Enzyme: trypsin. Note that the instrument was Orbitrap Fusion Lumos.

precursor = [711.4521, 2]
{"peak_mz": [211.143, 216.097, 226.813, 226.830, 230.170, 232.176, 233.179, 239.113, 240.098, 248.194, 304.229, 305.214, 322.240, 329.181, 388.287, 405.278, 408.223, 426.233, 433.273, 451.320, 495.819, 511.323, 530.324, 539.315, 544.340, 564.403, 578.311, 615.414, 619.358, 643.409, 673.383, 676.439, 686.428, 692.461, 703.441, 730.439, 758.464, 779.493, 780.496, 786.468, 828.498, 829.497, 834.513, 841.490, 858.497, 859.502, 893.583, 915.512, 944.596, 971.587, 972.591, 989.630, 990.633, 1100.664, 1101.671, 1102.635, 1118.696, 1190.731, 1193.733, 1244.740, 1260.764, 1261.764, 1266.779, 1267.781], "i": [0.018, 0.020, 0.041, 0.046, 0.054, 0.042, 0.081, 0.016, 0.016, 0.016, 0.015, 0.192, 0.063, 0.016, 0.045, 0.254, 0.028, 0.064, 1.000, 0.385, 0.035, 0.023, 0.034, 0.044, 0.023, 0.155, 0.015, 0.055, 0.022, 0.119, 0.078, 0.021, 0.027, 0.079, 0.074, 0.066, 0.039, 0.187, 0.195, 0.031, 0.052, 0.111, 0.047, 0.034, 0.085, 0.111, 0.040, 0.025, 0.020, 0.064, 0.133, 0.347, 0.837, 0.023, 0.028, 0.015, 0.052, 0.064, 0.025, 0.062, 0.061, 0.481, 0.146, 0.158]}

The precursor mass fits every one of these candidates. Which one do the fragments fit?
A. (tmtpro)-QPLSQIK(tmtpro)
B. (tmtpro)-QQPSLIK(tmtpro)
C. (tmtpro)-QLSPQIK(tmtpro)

A, peptide (tmtpro)-QPLSQIK(tmtpro). The counts of b and y ions that match are 11 for A, 6 for B and 8 for C.

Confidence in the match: firm, 99%
Marked peaks: int(PL) = 211.143; int(SQ) = 216.097; whole tag = 305.214; int(LSQ) = 329.181; a1 = 405.278; int(PLSQ) = 426.233; b1 = 433.273; y1 = 451.320; b2 = 530.324; int(PLSQI) = 539.315; y2 = 564.403; a3 = 615.414; b3 = 643.409; y3 = 692.461; b4 = 730.439; y4 = 779.493; b5 = 858.497; b6 = 971.587; y6 = 989.630